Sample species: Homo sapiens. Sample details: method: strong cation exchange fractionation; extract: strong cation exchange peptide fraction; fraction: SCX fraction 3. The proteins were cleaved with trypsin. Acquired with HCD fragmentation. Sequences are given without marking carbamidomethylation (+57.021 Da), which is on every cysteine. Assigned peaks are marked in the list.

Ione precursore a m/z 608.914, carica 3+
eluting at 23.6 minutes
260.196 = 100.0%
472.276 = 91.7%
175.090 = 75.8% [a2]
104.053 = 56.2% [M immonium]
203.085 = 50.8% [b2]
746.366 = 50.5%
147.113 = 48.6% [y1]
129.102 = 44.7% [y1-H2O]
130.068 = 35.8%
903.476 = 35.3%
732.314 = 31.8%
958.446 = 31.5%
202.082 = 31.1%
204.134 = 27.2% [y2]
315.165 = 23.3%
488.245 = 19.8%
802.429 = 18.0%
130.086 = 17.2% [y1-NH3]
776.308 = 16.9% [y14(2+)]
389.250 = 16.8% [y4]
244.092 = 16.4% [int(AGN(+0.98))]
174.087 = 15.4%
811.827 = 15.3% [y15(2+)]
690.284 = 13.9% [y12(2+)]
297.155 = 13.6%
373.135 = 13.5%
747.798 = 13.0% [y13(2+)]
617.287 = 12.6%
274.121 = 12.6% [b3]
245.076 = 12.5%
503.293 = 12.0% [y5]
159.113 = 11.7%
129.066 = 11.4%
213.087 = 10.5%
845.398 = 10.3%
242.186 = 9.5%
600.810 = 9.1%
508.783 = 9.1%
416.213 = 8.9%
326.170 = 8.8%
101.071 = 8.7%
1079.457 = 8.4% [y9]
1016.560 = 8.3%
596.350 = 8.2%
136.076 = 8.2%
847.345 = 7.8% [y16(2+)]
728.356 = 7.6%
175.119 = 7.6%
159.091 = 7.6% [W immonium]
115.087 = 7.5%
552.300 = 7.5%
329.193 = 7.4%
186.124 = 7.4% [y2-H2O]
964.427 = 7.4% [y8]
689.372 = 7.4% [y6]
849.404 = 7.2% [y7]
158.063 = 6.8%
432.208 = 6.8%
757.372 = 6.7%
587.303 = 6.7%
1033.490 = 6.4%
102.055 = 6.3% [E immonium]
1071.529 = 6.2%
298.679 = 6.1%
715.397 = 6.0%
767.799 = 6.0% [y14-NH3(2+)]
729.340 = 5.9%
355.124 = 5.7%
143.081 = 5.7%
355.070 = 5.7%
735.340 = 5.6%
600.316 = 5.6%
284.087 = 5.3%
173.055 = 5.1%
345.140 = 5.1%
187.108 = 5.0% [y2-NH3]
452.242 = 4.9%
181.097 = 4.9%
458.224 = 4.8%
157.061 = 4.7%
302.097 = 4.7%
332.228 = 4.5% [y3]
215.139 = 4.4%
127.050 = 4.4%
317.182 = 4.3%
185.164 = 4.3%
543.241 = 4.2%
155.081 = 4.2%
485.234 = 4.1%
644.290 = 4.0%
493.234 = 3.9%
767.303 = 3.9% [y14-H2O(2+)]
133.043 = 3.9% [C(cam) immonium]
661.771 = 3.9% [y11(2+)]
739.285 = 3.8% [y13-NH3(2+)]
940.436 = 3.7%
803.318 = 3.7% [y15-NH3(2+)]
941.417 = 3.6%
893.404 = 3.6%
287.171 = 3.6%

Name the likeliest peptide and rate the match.
MAAGN(+0.98)GNEDDCWNGKGK
Confidence in the match: 99%
Not ruled out: none

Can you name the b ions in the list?
b2 and b3.

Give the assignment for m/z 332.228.
The signal at m/z 332.228 is annotated y3: the last 3 residues (KGK), charge 1+.

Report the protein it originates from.
Glypican-4 (GPC4, O75487), residues 413 to 429.